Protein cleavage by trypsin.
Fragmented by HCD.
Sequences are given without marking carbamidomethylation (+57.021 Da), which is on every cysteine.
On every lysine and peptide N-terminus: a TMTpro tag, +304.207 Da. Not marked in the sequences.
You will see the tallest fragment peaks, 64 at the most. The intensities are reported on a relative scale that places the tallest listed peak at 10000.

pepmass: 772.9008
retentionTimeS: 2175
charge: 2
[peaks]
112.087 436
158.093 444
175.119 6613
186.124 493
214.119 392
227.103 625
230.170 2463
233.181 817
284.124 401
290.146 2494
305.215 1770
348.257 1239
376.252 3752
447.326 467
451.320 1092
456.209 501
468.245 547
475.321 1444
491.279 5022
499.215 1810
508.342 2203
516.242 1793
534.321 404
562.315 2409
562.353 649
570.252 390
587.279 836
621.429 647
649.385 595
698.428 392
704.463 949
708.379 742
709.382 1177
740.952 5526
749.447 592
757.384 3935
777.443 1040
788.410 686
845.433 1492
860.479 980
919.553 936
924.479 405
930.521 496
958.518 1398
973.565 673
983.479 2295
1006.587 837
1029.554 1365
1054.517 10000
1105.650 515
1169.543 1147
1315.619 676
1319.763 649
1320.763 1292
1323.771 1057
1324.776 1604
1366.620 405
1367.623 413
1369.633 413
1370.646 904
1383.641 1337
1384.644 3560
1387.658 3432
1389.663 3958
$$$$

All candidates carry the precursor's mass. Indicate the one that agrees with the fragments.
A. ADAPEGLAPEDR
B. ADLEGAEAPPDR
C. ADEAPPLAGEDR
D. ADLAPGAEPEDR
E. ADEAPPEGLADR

Choice A, ADAPEGLAPEDR.

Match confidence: 0.99
Annotated peaks: 112.087 (imm(R-NH3)); 158.093 (y1-NH3); 175.119 (y1); 227.103 (PE internal); 284.124 (DAP internal); 290.146 (y2); 305.215 (tag ion); 348.257 (a1); 376.252 (b1); 468.245 (PEGLA internal); 491.279 (b2); 499.215 (y4-NH3); 516.242 (y4); 534.321 (a3); 562.315 (b3); 570.252 (y5-NH3); 587.279 (y5); 757.384 (y7); 788.410 (b5); 845.433 (b6); 930.521 (a7); 958.518 (b7); 983.479 (y9); 1029.554 (b8); 1054.517 (y10); 1169.543 (y11)